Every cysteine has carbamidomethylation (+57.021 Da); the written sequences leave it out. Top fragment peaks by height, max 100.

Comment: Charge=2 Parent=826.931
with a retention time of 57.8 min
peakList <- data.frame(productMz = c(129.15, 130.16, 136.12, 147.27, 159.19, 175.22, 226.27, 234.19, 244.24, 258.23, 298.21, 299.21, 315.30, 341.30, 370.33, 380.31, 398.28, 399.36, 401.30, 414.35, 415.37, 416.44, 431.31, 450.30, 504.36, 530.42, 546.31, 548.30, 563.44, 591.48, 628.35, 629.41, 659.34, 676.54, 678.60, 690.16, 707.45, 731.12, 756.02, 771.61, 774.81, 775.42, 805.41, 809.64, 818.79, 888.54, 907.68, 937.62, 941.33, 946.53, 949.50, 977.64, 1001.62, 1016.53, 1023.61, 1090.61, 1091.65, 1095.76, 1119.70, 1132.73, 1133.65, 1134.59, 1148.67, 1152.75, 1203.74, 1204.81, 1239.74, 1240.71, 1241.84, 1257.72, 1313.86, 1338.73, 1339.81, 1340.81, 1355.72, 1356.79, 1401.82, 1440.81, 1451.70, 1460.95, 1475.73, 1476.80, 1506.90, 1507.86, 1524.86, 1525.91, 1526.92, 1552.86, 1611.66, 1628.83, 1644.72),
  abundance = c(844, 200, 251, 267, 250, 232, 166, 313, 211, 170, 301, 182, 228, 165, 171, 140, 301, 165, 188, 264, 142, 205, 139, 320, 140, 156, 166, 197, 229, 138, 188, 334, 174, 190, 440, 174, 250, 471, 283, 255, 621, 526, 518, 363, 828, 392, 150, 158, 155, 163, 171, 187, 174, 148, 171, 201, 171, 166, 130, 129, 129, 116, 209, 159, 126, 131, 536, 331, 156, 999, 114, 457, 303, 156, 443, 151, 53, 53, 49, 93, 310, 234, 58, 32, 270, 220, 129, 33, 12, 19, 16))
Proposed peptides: {"KWVSEEFALISESK": "secure"}
Mods: none; Elemental formula: C76H117N17O24; Bond coverage: 10 of 13; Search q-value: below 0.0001
Annotated peaks:
y1-H2O	129.15
y11	1239.74
y12	1338.73
b7-H2O	888.54
y11 13C	1240.71
y4	450.30
y2	234.19
y12 13C	1339.81
b2-NH3	298.21
y13	1524.86
y1	147.27
b3	414.35
imm W	159.19
y5	563.44
b2	315.30
y13 13C	1525.91
b9	1090.61
y6	676.54
b8	977.64
b9 13C	1091.65
y9	1023.61
y10	1152.75
b10	1203.74
b12-H2O	1401.82

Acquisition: Organism(s): Arabidopsis thaliana. The sample: material: seedlings; time: 10 days old. The proteins had been digested by trypsin. Mass spectrometer: Orbitrap Fusion. Fragments were measured at unit resolution, so match them within 0.5 m/z.